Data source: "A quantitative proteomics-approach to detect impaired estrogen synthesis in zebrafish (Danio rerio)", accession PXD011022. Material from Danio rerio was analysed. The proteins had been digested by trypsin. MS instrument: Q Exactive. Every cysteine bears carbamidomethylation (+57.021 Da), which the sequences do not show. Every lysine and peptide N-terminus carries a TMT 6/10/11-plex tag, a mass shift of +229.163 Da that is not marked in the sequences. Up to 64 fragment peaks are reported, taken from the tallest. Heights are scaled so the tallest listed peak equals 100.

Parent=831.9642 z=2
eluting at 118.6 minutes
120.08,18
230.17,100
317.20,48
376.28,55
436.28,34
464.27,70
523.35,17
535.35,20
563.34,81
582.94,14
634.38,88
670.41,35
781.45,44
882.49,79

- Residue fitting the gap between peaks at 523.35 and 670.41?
  Observed difference: 147.06. Matching residue: phenylalanine (F). Residue mass: 147.07.

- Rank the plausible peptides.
    SFVAFPDFFK 0.99

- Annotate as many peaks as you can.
  376.28 [y1], 523.35 [y2], 670.41 [y3], 882.49 [y5], 317.20 [b1], 464.27 [b2], 563.34 [b3], 634.38 [b4], 781.45 [b5], 436.28 [a2], 535.35 [a3], 120.08 [immonium F], 230.17 [whole tag]

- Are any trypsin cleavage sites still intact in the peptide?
  It has none.

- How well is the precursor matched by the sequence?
  A theoretical m/z of 831.9684 puts the error at -5.1 ppm.